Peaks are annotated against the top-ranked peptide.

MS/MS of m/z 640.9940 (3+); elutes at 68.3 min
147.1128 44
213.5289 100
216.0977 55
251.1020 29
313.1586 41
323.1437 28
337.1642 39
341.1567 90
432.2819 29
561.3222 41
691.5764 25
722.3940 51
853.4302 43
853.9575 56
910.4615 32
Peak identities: 147.1128 y1, 432.2819 y4, 561.3222 y5, 722.3940 y13^2, 910.4615 y16^2, 216.0977 b2
Top candidate: TNFDAERDALNIETAIK (high, 90%)
PTMs: none; Formula: C82H133N23O30; Precursor error: +0.7 ppm; Matched intensity: 36%; Termini: one end was not made by the enzyme; Order not shown by the fragments: F3-D4, A5-I12, T14-I16

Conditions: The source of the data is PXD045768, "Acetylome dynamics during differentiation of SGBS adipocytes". Species of origin: Homo sapiens. Conditions of this sample: strain: SGBS; material: differentiating adipocytes (cells); treatment: adipogenic differentiation; extract: acetyl-lysine immunoaffinity enriched peptides. The digest was prepared with trypsin. The measurements were made on Q Exactive HF.